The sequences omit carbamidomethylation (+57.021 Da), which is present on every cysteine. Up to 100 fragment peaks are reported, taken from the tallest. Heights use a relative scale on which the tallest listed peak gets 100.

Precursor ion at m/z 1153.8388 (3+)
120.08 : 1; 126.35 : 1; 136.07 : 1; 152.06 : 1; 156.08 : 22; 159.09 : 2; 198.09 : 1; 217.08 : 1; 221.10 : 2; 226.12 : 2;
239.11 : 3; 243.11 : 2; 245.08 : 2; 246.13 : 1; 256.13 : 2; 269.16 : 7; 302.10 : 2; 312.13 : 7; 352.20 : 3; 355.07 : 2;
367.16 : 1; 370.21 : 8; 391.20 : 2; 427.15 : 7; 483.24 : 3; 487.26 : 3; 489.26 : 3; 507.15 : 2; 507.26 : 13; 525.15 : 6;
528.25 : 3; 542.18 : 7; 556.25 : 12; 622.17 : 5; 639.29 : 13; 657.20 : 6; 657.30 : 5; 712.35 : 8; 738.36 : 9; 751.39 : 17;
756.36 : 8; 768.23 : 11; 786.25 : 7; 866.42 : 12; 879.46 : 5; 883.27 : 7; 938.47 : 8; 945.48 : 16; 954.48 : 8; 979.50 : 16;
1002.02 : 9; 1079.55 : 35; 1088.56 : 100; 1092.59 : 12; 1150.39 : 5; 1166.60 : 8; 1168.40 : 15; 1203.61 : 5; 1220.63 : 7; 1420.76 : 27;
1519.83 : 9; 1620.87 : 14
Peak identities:
m/z 156.08: y1 +H
m/z 269.16: y2 +L
m/z 370.21: y3 +T
m/z 507.26: y4 +H
m/z 751.39: y6 +LM
m/z 866.42: y7 +D
m/z 979.50: y8 +L
m/z 1092.59: y9 +L
m/z 1420.76: y12 +SLQ
m/z 1519.83: y13 +V
m/z 1620.87: y14 +T
m/z 879.46: y15^2 +H
m/z 1088.56: y19^2
m/z 1166.60: y21^2 +GV
m/z 243.11: b3 +GGQ
m/z 352.20: y3-H2O
m/z 489.26: y4-H2O
m/z 1203.61: y10-NH3
m/z 1079.55: y19-H2O^2
m/z 312.13: b4-H3PO4
m/z 427.15: b5-H3PO4
m/z 542.18: b6-H3PO4
m/z 657.20: b7-H3PO4
m/z 786.25: b8-H3PO4
m/z 217.08: internal DE-CO
m/z 221.10: internal HT-H2O
m/z 239.11: internal HT
m/z 245.08: internal DE
m/z 256.13: internal PAS
m/z 302.10: internal DEG
m/z 483.24: internal LMHT
m/z 556.25: internal PASYH
m/z 657.30: internal PASYHT
m/z 136.07: imm. Y
Rank 1: GGQS[+79.9663]DDDEDEGVPASYHTVSLQLLDLMHTLH
Posterior probability: 0.99
Alternative assignments: none found
Modifications: phosphorylation on S4
Calculated mass: 3458.4974 Da
Intensity explained: 71%
Cleavages seen: 15 of 30
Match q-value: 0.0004
Source protein: Isoform 2 of Golgi-specific brefeldin A-resistance guanine nucleotide exchange factor 1 (GBF1, Q92538-2)
Observed mass: 3458.495 Da
Peptide ends: one end was not made by the enzyme
Order not shown by the fragments: G1-Q3, S4-E10, G11-V12, P13-Y16, S20-Q22, L26-M27

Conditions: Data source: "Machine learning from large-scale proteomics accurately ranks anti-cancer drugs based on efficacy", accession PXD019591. Sampled organism(s): Homo sapiens. Recorded for this sample: material: cancer cell line. The digest was prepared with trypsin. Data were collected on Q Exactive Plus.